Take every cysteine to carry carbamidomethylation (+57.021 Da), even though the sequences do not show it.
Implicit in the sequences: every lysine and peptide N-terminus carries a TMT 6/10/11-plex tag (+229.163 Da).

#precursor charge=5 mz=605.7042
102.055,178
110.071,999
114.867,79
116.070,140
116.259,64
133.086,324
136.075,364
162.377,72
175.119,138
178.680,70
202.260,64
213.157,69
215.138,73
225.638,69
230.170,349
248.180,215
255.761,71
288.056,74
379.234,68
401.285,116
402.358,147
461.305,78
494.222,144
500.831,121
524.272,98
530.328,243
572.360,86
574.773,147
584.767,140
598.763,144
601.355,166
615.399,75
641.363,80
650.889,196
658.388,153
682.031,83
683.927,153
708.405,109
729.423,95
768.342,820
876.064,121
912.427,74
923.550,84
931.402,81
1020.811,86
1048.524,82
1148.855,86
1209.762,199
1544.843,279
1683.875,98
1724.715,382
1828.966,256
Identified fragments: 175.119 y1 +R; 401.285 y3 +LL; 530.328 y4 +E; 658.388 y5 +Q; 729.423 y6 +A; 601.355 y8²⁺ +KD; 650.889 y9²⁺ +V; 708.405 y10²⁺ +D; 1544.843 y11 +E; 1828.966 y13 +FH; 524.272 b2 +YM; 768.342 b4 +ED; 931.402 b5 +Y; 598.763 b7²⁺ +HQ; 494.222 b9³⁺ +FH; 1724.715 b11 +ED; 641.363 y5-NH3; 572.360 int(DVK); 102.055 Imm-E; 110.071 Imm-H; 136.075 Imm-Y; 230.170 cleaved tag
Proposed sequence: YMEDYHQFHEDVKDAQELLR (99%)
Elemental formula: C129[13C]8H204N32[15N]2O41S
Precursor mass error: -0.2 ppm
Matched intensity: 63%
Bonds covered: 13 of 19
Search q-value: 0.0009
Protein's organism: Homo sapiens

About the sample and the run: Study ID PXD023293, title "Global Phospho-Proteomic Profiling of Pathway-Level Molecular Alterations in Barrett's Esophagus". The sample material stems from Homo sapiens. The sample: material: esophageal biopsy; multiplexed: Barrett's esophagus, paired adjacent normal and non-Barrett's control biopsies. Proteins were proteolysed with trypsin. What were the spectra measured on? Q Exactive HF-X. The software merged each recognised isotope cluster into one peak at charge 1.